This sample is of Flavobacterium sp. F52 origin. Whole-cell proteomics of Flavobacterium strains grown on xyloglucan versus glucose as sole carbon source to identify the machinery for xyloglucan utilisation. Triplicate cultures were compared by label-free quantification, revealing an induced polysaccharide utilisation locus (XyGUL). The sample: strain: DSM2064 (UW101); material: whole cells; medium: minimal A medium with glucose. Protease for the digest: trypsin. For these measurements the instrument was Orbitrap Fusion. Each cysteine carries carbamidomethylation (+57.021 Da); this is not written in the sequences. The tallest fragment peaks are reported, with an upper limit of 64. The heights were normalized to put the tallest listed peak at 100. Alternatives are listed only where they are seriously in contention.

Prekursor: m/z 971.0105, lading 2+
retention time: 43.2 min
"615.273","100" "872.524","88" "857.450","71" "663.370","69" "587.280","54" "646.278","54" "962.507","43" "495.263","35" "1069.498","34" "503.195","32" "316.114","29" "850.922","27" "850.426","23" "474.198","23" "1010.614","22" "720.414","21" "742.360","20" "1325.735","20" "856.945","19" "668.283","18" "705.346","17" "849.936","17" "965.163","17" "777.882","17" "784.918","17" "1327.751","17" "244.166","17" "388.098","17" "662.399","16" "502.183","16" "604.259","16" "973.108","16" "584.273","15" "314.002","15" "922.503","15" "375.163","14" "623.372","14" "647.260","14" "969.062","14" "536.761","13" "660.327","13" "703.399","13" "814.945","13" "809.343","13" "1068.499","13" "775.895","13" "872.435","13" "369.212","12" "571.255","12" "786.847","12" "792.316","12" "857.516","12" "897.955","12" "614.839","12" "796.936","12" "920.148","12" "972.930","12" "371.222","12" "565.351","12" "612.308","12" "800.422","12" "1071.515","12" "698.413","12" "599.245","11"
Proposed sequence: KIECDYFIPLFGLTPK (prob. 99%)
Elemental formula: C93H141N19O24S; Theoretical neutral mass: 1940.0118 Da; Matched intensity: 29%; Cleavages seen: 9 of 15; From protein: Ferredoxin--NADP reductase (NU08_1107, A0A444W374); Protein positions: 235-250; Stretches of unproven order: K1-I2, C4-D5, F7-I8, P9-L10, F11-G12, L13-T14
Interpreted peaks: y2 = 244.17 | internal GLTP = 369.21 | b3 = 371.22 | b5 = 646.28 | y6 = 662.40 | b11-NH3++ = 705.35 | b12++ = 742.36 | b6-NH3 = 792.32 | b6 = 809.34 | y14++ = 850.43 | y14++ isotope = 850.92 | y8 = 872.52 | b15++ = 897.96 | precursor-NH3++ = 962.51 | b8 = 1069.50